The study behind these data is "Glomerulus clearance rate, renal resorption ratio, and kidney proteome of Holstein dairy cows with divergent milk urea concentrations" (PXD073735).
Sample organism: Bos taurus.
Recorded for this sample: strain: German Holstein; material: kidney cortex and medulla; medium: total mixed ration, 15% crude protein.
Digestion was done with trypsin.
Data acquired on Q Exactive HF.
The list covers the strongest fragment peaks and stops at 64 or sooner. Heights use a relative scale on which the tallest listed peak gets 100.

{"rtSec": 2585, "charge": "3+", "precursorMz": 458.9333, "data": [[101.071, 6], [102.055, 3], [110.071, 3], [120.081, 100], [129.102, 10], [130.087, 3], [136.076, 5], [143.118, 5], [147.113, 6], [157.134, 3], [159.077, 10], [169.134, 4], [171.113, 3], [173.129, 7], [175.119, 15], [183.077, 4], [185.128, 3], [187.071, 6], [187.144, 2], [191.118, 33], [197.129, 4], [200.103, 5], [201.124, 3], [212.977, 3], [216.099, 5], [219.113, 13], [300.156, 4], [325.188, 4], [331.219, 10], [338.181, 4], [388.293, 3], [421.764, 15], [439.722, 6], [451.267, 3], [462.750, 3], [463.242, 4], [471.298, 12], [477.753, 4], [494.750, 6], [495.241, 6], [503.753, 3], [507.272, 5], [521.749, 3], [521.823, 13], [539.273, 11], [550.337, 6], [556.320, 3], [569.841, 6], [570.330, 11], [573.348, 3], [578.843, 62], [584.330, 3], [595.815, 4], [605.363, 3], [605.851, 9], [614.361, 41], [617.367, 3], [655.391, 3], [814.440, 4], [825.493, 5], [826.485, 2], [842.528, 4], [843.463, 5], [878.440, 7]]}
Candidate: FANTVGLVIERR
Assignment confidence: 0.99
Formula: C61H103N19O17 | Matched intensity: 68% | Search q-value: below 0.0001 | Protein match: 3-hydroxyanthranilate 3,4-dioxygenase (HAAO, Q0VCA8) | Taxon: Bos taurus | Neutral mass: 1373.778 Da
Peak annotations: {"imm(F)": 120.08, "y10^2": 578.84, "y11^2": 614.36, "a2": 191.12, "y1": 175.12, "y7^2": 421.76, "y9^2": 521.82, "b2": 219.11, "y8^2": 471.30, "y10-NH3^2": 570.33, "y2": 331.22, "y11-NH3^2": 605.85, "internal-TV-CO": 173.13, "y10-H2O^2": 569.84, "internal-GL-CO": 143.12, "internal-NT": 216.10, "y7-NH3": 825.49, "y7": 842.53, "y5-NH3": 655.39, "imm(E)": 102.06, "internal-GL": 171.11, "y11-H2O^2": 605.36, "internal-TV": 201.12, "y4-NH3": 556.32, "y4": 573.35}